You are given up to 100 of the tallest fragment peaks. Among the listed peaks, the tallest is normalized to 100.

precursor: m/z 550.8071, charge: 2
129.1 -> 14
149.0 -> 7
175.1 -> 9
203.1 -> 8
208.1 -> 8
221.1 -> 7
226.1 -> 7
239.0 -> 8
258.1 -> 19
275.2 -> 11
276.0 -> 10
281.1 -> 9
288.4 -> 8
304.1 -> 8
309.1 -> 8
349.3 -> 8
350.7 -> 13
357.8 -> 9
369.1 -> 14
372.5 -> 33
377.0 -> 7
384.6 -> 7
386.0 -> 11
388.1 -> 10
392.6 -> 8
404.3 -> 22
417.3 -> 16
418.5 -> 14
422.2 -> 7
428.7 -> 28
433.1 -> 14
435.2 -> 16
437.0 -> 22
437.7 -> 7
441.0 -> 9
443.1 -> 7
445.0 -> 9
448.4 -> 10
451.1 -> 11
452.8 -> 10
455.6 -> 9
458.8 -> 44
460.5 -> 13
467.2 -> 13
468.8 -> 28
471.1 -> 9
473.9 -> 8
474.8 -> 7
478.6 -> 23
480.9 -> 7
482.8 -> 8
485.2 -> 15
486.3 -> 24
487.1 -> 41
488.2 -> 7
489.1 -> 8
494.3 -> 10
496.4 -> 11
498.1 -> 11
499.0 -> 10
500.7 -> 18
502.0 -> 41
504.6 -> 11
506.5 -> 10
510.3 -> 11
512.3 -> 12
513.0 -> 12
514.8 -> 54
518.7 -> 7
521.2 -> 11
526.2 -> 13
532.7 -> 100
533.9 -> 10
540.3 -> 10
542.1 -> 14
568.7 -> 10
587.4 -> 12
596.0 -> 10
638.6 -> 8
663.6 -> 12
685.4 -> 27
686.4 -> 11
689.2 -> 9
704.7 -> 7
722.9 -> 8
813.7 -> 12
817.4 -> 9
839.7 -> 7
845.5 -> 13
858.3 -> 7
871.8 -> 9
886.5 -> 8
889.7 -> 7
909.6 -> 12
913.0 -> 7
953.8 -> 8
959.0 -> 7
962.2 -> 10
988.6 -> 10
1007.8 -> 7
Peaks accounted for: none
Top candidate: none found

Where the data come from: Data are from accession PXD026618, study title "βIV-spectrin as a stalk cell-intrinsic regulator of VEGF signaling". The biological source of the sample is Mus musculus. Experimental condition: material: endothelial cells. For these measurements the instrument was Orbitrap Fusion Lumos. MS2 resolution: low (0.5 m/z tolerance).